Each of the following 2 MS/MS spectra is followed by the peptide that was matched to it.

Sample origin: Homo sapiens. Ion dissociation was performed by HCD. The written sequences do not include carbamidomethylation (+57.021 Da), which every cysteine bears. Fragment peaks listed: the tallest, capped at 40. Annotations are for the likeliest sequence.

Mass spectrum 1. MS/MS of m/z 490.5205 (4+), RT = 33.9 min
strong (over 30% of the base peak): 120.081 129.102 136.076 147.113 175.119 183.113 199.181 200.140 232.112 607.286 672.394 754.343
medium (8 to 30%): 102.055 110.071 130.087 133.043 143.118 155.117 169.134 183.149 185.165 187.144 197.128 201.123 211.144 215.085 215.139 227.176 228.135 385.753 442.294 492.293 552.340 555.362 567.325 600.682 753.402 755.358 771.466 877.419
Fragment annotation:
175.119,y1
385.753,y7++
442.294,y8++
552.340,y10++
567.325,y15+++
133.043,a1
232.112,a2
102.055,Imm-E
136.076,Imm-Y
Top hit: CVDRPVEGYLAVAVVRR - fairly confident
Protein: Lactotransferrin (LTF, P02788); Observed mass: 1958.053 Da

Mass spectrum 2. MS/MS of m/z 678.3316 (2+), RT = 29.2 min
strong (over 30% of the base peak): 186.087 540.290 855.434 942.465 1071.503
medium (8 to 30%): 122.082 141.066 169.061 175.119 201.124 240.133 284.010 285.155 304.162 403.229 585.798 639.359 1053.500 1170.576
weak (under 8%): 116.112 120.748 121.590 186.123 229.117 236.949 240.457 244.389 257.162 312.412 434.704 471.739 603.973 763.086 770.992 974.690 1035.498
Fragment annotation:
175.119,y1
304.162,y2
403.229,y3
540.290,y4
639.359,y5
855.434,y7
942.465,y8
471.739,y8++
1071.503,y9
1170.576,y10
585.798,y10++
186.087,b2
285.155,b3
1053.500,y9-H2O
169.061,b2-NH3
257.162,a3
201.124,VE-CO internal
229.117,VE internal
Top hit: ANVESSEVHVER - confident
Protein: Syntaxin-12 (STX12, Q86Y82); Observed mass: 1354.649 Da